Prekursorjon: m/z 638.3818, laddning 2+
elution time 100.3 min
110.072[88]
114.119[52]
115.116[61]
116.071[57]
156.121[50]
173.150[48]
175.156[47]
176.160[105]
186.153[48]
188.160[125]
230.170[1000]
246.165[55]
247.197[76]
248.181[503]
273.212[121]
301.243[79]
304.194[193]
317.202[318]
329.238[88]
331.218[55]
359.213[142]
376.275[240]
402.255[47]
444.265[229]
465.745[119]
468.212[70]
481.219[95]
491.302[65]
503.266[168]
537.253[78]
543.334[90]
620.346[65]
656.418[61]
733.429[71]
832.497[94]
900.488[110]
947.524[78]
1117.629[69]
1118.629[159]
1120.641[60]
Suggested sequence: [TMT6plex]-VDVLEDK[TMT6plex]
Assignment confidence: 0.50
Next best: [TMT6plex]-VDVIEDK[TMT6plex] (0.50)
Observed mass: 1274.749 Da
Peak identities (first sequence):
230.170 tag ion
376.275 y1
444.265 b2
900.488 b6
832.497 y5
543.334 b3
329.238 b1
301.243 a1
947.524 y6
733.429 y4
491.302 y2
620.346 y3
656.418 b4

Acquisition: Sample species: Homo sapiens. Conditions of this sample: strain: SK-MEL-5; material: melanoma cells. The sample was digested using trypsin. The fragmentation method was HCD, and the measurements were made on Orbitrap Exploris 480.